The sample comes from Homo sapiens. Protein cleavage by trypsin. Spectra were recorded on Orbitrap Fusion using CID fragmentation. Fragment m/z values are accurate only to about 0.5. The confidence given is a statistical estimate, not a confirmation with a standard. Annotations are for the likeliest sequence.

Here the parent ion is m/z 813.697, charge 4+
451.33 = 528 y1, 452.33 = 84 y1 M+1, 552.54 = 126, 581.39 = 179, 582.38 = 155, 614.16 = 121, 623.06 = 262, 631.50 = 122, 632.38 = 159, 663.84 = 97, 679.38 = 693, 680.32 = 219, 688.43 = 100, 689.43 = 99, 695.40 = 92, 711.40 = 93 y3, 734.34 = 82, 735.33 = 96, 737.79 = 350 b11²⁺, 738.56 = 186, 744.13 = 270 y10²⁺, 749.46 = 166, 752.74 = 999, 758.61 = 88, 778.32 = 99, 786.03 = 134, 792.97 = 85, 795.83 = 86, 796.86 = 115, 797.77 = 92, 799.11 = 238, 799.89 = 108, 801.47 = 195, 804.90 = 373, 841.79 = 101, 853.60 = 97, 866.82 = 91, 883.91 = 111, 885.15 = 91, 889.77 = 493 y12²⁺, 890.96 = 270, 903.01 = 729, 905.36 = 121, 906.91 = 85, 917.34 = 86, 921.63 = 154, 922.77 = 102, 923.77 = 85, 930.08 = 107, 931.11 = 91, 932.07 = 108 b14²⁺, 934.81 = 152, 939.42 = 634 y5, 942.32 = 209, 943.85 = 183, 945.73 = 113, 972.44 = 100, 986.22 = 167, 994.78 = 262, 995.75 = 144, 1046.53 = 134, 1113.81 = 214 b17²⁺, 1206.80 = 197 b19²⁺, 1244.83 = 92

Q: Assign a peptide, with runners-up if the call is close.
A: [+304.2071]-VSLDNQEATIVYQPHLISVEEMK[+304.2071] (0.99)

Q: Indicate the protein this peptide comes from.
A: Copper-transporting ATPase 1 (ATP7A, Q04656), residues 204 to 226.

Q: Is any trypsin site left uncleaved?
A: None.

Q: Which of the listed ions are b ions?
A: b11, b14, b17 and b19.